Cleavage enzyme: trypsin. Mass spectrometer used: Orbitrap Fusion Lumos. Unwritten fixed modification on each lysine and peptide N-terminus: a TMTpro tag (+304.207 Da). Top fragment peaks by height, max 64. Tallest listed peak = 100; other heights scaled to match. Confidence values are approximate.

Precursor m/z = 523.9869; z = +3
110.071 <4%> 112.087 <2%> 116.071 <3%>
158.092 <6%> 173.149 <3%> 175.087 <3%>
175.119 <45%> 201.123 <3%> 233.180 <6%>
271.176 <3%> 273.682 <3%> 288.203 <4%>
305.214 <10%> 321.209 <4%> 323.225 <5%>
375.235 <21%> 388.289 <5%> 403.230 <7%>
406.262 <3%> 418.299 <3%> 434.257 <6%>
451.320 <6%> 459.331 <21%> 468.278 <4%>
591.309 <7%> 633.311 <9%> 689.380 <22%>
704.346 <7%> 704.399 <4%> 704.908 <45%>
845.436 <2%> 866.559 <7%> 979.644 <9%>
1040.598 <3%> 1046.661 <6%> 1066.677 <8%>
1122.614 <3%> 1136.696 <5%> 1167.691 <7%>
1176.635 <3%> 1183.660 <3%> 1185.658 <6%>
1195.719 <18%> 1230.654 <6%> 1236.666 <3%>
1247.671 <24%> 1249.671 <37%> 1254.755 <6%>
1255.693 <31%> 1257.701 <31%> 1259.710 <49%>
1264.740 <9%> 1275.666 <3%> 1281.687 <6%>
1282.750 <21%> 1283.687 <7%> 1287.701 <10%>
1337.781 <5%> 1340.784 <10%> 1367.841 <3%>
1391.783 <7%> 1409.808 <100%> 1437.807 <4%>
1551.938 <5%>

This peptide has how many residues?
Its length is 8 residues.

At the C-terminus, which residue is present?
Arginine [R].

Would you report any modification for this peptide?
None to report.

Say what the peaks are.
175.119 y1, 375.235 y3, 1282.750 b6, 1195.719 b5, 305.214 whole tag, 979.644 b3, 1264.740 b6-H2O, 1066.677 b4, 866.559 b2, 591.309 y5, 158.092 y1-NH3, 434.257 b1, 1254.755 a6, 1136.696 y7, 704.399 y6, 288.203 y2, 271.176 y2-NH3, 406.262 a1, 112.087 immonium R-NH3

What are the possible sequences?
EKLSESLR
Confidence: 99%